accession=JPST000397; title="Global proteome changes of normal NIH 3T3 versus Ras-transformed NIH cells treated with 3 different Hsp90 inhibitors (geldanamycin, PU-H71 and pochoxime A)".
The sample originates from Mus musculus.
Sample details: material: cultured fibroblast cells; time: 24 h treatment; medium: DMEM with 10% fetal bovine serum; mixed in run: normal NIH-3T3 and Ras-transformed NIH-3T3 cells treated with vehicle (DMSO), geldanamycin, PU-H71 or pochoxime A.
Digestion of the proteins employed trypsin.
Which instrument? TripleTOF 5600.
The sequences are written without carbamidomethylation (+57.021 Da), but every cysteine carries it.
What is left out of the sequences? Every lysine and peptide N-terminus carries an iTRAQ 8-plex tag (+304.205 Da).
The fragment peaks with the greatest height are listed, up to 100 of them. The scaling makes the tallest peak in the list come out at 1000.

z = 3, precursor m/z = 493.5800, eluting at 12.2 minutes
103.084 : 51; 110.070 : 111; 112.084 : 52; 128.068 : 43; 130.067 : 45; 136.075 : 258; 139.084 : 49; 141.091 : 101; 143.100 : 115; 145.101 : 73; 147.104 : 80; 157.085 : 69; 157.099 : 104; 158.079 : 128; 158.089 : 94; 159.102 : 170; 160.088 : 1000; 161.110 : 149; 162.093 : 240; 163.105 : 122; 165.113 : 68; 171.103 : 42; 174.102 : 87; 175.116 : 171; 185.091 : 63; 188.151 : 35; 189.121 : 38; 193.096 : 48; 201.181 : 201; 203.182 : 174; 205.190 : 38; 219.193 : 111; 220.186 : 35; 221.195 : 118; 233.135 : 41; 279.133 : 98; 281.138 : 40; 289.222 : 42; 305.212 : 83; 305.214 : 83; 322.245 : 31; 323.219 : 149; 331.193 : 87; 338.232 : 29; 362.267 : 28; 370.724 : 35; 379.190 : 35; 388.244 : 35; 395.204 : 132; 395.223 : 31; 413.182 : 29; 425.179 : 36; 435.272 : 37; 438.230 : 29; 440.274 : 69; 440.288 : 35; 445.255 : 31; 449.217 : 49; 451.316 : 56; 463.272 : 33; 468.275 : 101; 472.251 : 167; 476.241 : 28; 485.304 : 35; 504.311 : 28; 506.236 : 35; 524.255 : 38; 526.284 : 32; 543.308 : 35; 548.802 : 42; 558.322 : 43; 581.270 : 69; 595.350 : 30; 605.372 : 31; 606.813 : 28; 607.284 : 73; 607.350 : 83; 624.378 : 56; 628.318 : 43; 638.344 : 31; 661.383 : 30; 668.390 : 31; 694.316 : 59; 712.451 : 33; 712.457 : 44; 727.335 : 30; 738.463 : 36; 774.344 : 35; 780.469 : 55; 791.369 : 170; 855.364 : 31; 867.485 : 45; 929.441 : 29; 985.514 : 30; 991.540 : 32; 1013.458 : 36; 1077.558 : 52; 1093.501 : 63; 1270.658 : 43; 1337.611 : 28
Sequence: YRPSM(+15.99)EGYR
ID confidence: 90%
Bond coverage: 5 of 8; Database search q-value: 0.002; Precursor neutral mass: 1477.718 Da
Fragment ions: y1 at 175.116 | y3 at 395.204 | y4 at 524.255 | y7 at 855.364 | y8++ at 506.236 | b1 at 468.275 | b2 at 624.378 | y1-NH3 at 158.089 | y5-CH4SO at 607.284 | y6-CH4SO at 694.316 | y7-CH4SO at 791.369 | b2-NH3 at 607.350 | b7-CH4SO at 1077.558 | a1 at 440.288 | precursor-CH4SO+++ at 472.251 | immonium Y at 136.075 | whole tag at 305.212